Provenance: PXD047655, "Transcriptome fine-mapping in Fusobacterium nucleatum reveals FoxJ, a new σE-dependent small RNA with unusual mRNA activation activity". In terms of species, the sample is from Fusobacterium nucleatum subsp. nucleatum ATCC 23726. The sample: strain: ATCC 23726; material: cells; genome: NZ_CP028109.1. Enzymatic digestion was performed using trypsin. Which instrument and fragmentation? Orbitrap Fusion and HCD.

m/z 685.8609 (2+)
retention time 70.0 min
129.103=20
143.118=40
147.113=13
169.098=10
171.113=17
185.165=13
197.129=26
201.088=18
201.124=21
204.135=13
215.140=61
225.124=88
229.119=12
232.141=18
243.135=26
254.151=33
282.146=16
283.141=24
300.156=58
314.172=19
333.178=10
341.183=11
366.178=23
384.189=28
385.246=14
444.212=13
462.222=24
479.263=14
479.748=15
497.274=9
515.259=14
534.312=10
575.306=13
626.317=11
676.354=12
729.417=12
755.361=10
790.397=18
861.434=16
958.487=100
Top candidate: ELGLPANTIEEGK
Chance of being right: 99%
Bonds covered: 11 of 12 | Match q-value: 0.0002 | From protein: Alcohol dehydrogenase, iron-dependent (adh, D5REA9) | Protein positions: 290-302 | Organism: Fusobacterium nucleatum | Precursor neutral mass: 1369.707 Da | Order not fixed by the main ion series: E1-L2
Fragment ions:
- 129.103: y1-H2O
- 143.118: int. LG-CO
- 147.113: y1
- 169.098: int. PA
- 171.113: int. LG
- 204.135: y2
- 215.140: a2
- 225.124: b2-H2O
- 243.135: b2
- 282.146: b3-H2O
- 283.141: int. PAN
- 300.156: b3
- 333.178: y3
- 384.189: int. PANT
- 444.212: y4-H2O
- 462.222: y4
- 479.748: y9++
- 497.274: int. PANTI
- 575.306: y5
- 626.317: int. PANTIE
- 676.354: y6
- 790.397: y7
- 861.434: y8
- 958.487: y9